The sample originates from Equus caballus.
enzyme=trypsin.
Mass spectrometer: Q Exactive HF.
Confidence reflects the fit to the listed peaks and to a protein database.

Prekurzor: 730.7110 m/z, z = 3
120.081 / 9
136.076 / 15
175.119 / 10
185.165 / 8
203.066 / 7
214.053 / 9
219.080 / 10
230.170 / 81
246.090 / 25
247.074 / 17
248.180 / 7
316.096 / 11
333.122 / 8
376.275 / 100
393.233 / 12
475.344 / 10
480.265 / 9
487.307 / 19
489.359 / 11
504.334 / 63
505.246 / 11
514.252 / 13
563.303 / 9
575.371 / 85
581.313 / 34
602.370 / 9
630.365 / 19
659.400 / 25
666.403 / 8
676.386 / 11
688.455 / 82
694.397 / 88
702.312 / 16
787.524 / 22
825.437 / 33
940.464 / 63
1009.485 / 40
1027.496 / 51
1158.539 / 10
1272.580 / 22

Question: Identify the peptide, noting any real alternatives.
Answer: (+229.16)-YSTLMDSMNMVLAQK(+229.16)
P(correct): 0.99
Other contenders: -

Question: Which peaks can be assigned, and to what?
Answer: {"376.28": "y1 +K(+229.16)", "504.33": "y2 +Q", "575.37": "y3 +A", "688.46": "y4 +L", "787.52": "y5 +V", "393.23": "b1 +(+229.16)-Y", "480.27": "b2 +S", "581.31": "b3 +T", "694.40": "b4 +L", "825.44": "b5 +M", "940.46": "b6 +D", "1027.50": "b7 +S", "1158.54": "b8 +M", "1272.58": "b9 +N", "487.31": "y2-NH3", "563.30": "b3-H2O", "676.39": "b4-H2O", "1009.49": "b7-H2O", "666.40": "a4", "203.07": "DS internal", "219.08": "SM internal", "246.09": "MN internal", "247.07": "MD internal", "333.12": "SMN internal", "136.08": "imm(Y)", "230.17": "whole tag"}

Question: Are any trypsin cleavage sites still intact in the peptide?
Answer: None were missed.

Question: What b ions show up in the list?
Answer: b1, b2, b3, b4, b5, b6, b7, b8 and b9.

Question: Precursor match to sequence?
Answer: theoretical_mz=730.7173; error=-8.6 ppm.